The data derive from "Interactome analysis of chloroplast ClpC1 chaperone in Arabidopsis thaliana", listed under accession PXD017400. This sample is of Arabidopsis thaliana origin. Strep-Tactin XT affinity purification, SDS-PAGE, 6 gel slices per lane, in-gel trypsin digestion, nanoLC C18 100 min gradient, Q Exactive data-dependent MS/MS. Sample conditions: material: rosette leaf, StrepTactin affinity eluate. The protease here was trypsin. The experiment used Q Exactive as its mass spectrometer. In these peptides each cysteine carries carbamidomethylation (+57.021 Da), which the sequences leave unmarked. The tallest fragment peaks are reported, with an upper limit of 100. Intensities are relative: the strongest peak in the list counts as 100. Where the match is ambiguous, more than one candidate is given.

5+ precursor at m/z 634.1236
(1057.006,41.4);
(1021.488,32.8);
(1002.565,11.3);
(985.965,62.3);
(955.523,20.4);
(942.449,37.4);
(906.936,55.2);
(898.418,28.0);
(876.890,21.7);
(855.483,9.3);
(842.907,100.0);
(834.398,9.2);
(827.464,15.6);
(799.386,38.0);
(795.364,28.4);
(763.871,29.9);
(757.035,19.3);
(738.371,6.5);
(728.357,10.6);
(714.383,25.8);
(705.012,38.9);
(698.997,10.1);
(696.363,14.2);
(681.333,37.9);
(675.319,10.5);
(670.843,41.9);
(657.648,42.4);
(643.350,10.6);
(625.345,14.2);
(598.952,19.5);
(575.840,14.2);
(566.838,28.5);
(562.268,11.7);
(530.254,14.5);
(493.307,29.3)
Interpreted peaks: 670.843 = y11 2+ | 728.357 = y12 2+ | 763.871 = y13 2+ | 799.386 = y14 2+ | 842.907 = y15 2+ | 562.268 = y15 3+ | 906.936 = y16 2+ | 942.449 = y17 2+ | 985.965 = y18 2+ | 657.648 = y18 3+ | 1021.488 = y19 2+ | 681.333 = y19 3+ | 1057.006 = y20 2+ | 705.012 = y20 3+ | 757.035 = y22 3+ | 530.254 = b6 | 643.350 = b7 | 714.383 = b8 | 827.464 = b9 | 955.523 = b11 | 834.398 = y15-NH3 2+ | 898.418 = y16-NH3 2+ | 696.363 = b8-H2O
Likeliest peptide: ASGTNVIALAGVAASAQSAADHNATVDRDERK
Assignment confidence: almost certain, 99%
PTMs: none; Formula: C129H216N44O49; Mass error: +1.7 ppm; Share of listed intensity explained: 78%; Bond coverage: 16 of 31; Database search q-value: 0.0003; Precursor neutral mass: 3165.582 Da